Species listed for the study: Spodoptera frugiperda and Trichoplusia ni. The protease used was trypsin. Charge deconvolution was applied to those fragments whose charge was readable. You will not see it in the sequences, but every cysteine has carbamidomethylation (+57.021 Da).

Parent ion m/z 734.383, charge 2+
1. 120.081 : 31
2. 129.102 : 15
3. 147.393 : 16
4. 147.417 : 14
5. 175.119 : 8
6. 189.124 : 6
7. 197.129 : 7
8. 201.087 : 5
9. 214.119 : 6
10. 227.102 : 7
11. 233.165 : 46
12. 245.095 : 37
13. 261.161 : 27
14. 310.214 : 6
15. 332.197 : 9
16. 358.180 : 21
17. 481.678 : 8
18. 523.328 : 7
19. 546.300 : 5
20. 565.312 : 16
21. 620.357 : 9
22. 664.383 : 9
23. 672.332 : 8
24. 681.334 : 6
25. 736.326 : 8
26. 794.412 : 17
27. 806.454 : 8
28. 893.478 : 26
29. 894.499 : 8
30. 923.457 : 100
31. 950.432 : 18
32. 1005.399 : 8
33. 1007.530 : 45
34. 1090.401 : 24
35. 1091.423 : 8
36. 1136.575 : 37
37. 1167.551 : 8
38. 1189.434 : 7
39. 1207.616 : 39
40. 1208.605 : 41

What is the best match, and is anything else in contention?
FLAENSAAVYINR, confident

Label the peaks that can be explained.
175.12 [y1] | 565.31 [y4] | 664.38 [y5] | 806.45 [y7] | 893.48 [y8] | 1007.53 [y9] | 1136.58 [y10] | 1207.62 [y11] | 261.16 [b2] | 332.20 [b3] | 233.17 [a2] | 201.09 [int AE] | 120.08 [imm. F]

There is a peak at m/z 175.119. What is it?
Identity of m/z 175.119: y1 - the last residue (R), charge 1+.